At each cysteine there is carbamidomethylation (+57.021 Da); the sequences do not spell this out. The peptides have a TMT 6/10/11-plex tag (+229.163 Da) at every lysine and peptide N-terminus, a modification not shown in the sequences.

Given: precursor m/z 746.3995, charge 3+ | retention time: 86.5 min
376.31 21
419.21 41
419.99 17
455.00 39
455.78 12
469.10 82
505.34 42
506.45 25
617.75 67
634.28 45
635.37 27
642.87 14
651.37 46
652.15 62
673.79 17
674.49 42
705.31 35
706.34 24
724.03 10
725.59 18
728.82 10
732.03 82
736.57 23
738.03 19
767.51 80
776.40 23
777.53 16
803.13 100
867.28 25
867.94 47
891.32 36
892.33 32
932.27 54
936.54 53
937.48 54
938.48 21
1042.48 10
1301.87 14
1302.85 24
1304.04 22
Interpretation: LAGHDNVPAEIDAAEEK
Estimated confidence: 99%
Formula: C91[13C]8H159N23[15N]2O33; Precursor error: +1.1 ppm; Matched intensity: 37%; Backbone bonds with an ion: 9 of 16; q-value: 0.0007; Taxon: Paratrimastix pyriformis; Residues whose order the peaks leave open: L1-N6, P8-E10
Peak annotations: 376.31 is y1 | 419.21 is b6 2+ | 469.10 is b7 2+ | 505.34 is y2 | 617.75 is b10 2+ | 634.28 is y3 | 651.37 is y10 2+ | 673.79 is b11 2+ | 705.31 is y4 | 776.40 is y5 | 867.28 is b15 2+ | 891.32 is y6 | 936.54 is b7

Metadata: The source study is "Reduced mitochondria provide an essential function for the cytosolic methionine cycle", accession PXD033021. Taxon: Paratrimastix pyriformis. The sample: material: cells; tmt channels: differential centrifugation subcellular fractions (LOPIT). The peptides come from proteins digested with trypsin. The measurements used Orbitrap Fusion as the mass spectrometer and CID for fragmentation. Fragment m/z values are accurate only to about 0.5.